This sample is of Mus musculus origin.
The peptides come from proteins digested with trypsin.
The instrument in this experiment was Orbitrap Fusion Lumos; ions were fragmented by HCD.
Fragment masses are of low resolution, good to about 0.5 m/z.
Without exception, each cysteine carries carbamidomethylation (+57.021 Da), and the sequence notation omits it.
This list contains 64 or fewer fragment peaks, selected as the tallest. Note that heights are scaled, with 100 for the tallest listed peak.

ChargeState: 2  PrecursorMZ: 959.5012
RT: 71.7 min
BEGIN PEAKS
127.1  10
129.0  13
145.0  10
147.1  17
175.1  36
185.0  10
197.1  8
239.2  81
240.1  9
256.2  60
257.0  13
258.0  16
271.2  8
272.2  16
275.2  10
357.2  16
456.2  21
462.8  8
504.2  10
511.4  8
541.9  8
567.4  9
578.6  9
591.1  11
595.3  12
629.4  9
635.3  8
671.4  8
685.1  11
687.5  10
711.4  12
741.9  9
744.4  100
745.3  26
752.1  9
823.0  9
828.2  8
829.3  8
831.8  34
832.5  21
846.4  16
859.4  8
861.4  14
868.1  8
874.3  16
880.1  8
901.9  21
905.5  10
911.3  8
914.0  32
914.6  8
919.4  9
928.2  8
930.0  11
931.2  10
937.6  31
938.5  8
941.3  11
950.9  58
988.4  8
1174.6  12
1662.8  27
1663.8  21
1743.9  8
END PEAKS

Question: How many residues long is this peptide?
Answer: 17 residues in total.

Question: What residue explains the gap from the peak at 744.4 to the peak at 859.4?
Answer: Between the peaks lies a gap of 115.0, matching aspartate (D), for which the residue mass is 115.0.

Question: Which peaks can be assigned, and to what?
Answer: 175.1 is y1; 239.2 is b2-17; 256.2 is b2; 271.2 is y2-17; 595.3 is b5-17 or y11-18^2+; 711.4 is b6; 744.4 is y6; 745.3 is y6 13C; 823.0 is y15-18^2+; 831.8 is y15^2+; 846.4 is a7; 859.4 is y7; 874.3 is b7; 950.9 is prec-18^2+; 988.4 is b9; 1174.6 is b11; 1662.8 is y15; 1663.8 is y15 13C; 1743.9 is b16

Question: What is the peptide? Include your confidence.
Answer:
1. VRPCVVYGGADTVQQIR | high, 99%